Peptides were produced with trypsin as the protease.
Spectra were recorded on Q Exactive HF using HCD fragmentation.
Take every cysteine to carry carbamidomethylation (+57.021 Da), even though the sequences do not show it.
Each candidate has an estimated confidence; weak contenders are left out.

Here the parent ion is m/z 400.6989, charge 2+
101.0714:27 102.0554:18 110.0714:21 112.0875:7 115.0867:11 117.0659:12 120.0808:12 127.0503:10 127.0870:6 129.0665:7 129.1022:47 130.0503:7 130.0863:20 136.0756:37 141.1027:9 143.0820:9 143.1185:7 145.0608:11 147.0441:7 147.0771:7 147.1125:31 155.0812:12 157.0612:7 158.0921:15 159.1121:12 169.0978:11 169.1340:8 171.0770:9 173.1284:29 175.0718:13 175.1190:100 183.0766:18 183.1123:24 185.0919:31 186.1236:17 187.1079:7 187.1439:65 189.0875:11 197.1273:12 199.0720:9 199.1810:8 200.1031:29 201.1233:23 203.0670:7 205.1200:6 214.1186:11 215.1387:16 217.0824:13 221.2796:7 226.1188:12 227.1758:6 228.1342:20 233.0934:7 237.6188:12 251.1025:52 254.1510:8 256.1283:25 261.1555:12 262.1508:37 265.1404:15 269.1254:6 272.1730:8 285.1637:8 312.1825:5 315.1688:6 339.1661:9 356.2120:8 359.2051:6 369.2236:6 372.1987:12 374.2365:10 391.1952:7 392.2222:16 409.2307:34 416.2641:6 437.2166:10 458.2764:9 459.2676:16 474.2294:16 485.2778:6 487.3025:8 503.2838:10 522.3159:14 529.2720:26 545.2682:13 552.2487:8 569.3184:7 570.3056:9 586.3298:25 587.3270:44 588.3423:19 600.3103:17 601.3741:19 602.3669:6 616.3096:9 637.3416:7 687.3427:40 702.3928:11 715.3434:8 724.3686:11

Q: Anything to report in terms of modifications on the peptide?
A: Yes, this peptide carries acetylation on the N-terminus.

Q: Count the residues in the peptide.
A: The peptide has 8 residues.

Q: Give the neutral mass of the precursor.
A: That works out to 799.383 Da: (m/z − 1.00728) × 2.

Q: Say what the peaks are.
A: y1 +R (175.1190), y2 +S (262.1508), y4 +PD (474.2294), y4^2+ (237.6188), y5 +A (545.2682), y6 +A (616.3096), y7 +A (687.3427), b2 +[Acetyl]-AA (185.0919), b3 +A (256.1283), y1-NH3 (158.0921), a3 (228.1342), internal AAA (214.1186), Imm-R-NH3 (112.0875)

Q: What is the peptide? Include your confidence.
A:
1. [Acetyl]-AAAAPDSR - 0.99

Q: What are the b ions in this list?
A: b2 and b3.

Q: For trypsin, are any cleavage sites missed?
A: None present.

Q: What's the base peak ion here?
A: The peak at m/z 175.1190 comes from y1, that is, the last residue (R), charge 1+.

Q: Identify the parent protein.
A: RRP15-like protein (RRP15, Q9Y3B9), residues 2 to 9.